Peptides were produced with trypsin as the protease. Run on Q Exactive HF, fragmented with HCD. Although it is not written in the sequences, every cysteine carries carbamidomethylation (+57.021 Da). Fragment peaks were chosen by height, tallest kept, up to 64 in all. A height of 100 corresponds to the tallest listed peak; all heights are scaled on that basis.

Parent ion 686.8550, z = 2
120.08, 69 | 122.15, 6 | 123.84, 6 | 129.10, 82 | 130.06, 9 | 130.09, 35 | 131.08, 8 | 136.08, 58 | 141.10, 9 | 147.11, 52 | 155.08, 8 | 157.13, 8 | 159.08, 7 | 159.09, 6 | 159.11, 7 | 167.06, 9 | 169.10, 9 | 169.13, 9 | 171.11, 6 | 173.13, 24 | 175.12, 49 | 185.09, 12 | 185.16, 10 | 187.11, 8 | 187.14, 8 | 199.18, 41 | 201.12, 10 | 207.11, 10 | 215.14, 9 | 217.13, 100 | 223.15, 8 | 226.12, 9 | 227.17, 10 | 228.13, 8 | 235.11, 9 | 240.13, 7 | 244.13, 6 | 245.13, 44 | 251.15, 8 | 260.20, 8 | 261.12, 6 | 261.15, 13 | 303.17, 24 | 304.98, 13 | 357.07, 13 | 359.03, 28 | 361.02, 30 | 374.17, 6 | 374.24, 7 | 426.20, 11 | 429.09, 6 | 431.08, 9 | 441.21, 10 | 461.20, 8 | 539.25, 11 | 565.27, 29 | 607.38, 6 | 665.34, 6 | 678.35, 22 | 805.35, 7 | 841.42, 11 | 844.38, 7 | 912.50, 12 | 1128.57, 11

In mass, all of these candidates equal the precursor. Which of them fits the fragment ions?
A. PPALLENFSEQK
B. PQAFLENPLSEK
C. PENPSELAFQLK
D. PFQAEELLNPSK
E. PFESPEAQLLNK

E (PFESPEAQLLNK). b and y ion matches: 2 for A, 2 for B, 2 for C, 3 for D and 8 for E.

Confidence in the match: 0.99
Annotation: 120.08 -> imm. F, 129.10 -> y1-H2O, 130.09 -> y1-NH3, 147.11 -> y1, 217.13 -> a2, 244.13 -> y2-NH3, 245.13 -> b2, 261.15 -> y2, 374.17 -> b3, 374.24 -> y3, 426.20 -> internal-PEAQ, 461.20 -> b4, 678.35 -> parent-NH3^2, 912.50 -> y8, 1128.57 -> y10